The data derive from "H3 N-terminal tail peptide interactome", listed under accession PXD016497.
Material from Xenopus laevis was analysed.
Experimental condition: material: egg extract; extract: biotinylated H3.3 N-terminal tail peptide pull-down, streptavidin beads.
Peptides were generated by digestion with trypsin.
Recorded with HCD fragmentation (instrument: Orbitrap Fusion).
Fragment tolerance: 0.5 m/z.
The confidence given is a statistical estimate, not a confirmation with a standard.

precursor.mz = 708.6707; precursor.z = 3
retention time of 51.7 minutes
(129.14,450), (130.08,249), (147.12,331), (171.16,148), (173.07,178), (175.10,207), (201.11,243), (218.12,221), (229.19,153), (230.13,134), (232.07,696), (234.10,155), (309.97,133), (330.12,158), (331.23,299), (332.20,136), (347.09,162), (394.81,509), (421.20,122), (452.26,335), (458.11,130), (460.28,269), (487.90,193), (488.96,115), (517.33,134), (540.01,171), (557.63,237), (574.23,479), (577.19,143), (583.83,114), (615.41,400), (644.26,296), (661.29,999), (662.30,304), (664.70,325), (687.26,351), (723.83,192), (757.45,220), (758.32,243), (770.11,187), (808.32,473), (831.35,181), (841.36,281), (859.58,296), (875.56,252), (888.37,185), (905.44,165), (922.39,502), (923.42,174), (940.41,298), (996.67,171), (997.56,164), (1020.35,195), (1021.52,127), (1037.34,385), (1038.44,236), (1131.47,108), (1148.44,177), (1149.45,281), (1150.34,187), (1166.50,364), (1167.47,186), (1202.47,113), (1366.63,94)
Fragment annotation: 175.10 y1, 232.07 y2, 330.12 y3-NH3, 331.23 b3 or y6²⁺, 347.09 y3, 460.28 y4 or b4, 574.23 y5 or b5, 583.83 y10²⁺, 644.26 y6-NH3, 661.29 y6, 662.30 y6 iso1, 687.26 b6, 723.83 b13-NH3²⁺ or b13-H2O²⁺, 758.32 b7, 808.32 y7, 841.36 b8-H2O, 888.37 y16-H2O²⁺, 922.39 y8, 923.42 y8 iso1, 940.41 b9-H2O, 1020.35 y9-NH3, 1021.52 y9-NH3 iso1, 1037.34 y9, 1038.44 y9 iso1, 1148.44 y10-H2O, 1149.45 y10-NH3, 1150.34 y10-NH3 iso1, 1166.50 y10, 1167.47 y10 iso1, 1202.47 b11, 1366.63 y12
Possible peptides: {"AMKENLATVEDNFSNIDGR": "high"}
Mods: none
Elemental formula: C88H142N26O33S
Error: -2.4 ppm
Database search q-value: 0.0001
Observed mass: 2122.990 Da